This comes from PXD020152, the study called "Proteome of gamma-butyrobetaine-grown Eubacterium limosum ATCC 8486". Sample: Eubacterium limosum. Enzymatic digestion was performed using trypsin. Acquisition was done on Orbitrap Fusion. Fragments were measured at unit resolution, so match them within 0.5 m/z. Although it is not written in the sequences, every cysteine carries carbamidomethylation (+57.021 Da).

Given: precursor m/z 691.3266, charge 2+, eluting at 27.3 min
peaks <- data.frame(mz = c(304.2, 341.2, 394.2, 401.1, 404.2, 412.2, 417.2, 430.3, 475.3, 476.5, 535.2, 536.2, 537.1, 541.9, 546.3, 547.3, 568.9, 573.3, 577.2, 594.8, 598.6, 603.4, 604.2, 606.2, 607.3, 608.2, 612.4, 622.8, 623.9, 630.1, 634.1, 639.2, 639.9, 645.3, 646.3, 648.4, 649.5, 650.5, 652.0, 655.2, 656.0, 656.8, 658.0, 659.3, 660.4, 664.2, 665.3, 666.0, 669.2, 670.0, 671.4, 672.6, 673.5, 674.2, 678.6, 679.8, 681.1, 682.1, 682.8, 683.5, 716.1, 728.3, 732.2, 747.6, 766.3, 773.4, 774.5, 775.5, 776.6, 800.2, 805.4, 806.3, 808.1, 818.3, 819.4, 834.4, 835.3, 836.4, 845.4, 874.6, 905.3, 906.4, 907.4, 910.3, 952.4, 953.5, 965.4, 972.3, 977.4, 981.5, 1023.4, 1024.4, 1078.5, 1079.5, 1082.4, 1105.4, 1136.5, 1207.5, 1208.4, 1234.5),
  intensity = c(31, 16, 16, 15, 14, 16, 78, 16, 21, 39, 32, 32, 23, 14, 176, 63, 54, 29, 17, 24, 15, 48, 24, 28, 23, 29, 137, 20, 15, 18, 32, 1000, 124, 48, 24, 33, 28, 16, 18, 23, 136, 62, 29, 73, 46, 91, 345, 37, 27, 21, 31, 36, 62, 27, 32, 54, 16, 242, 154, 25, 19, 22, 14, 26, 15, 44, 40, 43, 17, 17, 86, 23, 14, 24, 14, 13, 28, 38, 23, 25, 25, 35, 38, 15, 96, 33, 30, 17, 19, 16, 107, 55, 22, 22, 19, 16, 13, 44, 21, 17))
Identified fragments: 304.2 y(2) +ER | 417.2 y(3) +L | 546.3 y(4) +E | 645.3 y(5) +V | 805.4 y(6) +C | 952.4 y(7) +M[+15.9949] | 1023.4 y(8) +A | 612.4 y(10)^2 +SL | 656.0 y(11)^2 +S | 836.4 b(8) | 965.4 b(9) +E | 1078.5 b(10) +L | 1207.5 b(11) +E | 818.3 b(8)-H2O | 682.1 precursor-H2O^2 | 547.3 y(4) isotope | 646.3 y(5) isotope | 806.3 y(6) isotope | 819.4 b(8)-H2O isotope | 953.5 y(7) isotope | 1024.4 y(8) isotope | 1208.4 b(11) isotope
Peptide call: ASSLAM[+15.9949]CVELER
How sure: 0.99
Alternatives: none
PTMs: oxidation on M6 | Formula: C55H96N16O21S2 | Theoretical neutral mass: 1380.6377 Da | Explained intensity: 29% | Bonds covered: 10 of 11 | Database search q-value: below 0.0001 | From protein: Methylenetetrahydrofolate reductase (B2M23_04865, A0AAC9QY83) | Taxon: Eubacterium limosum | Neutral mass: 1380.639 Da | Residues the ladder does not order: S3-L4